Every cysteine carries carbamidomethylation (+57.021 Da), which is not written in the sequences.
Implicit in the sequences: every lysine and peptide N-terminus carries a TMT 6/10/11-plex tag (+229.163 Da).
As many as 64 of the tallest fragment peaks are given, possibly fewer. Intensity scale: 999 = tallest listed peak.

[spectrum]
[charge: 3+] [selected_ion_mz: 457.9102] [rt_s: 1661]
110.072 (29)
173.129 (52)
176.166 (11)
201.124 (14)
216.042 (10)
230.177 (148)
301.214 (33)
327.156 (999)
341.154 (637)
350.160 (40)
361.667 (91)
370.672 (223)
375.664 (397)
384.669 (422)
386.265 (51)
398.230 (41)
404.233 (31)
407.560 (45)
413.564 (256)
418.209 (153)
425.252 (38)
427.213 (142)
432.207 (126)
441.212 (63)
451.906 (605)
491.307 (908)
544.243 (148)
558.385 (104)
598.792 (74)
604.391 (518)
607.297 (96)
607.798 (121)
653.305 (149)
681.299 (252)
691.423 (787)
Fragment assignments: 491.307 y2, 604.391 y3, 691.423 y4, 544.243 b2, 681.299 b3, 341.154 b3^2, 384.669 b4^2, 441.212 b5^2, 375.664 b4-H2O^2, 432.207 b5-H2O^2, 653.305 a3, 425.252 precursor-H3PO4^3, 451.906 precursor-H2O^3, 173.129 int(SL-CO), 201.124 int(SL), 558.385 int(SLK), 110.072 imm. H, 216.042 imm. Y(ph)
Possible peptides:
* AY[Phospho]HSLKD | likely, 80%

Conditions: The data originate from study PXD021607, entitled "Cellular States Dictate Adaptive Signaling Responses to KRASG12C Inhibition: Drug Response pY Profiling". Biological source: Homo sapiens. The sample: material: KRAS G12C lung cancer cell lines; genotype: KRAS G12C; extract: phosphotyrosine peptide enrichment (anti-pY-1000 and IMAC). The proteins were cleaved with trypsin. Instrument of acquisition: Q Exactive.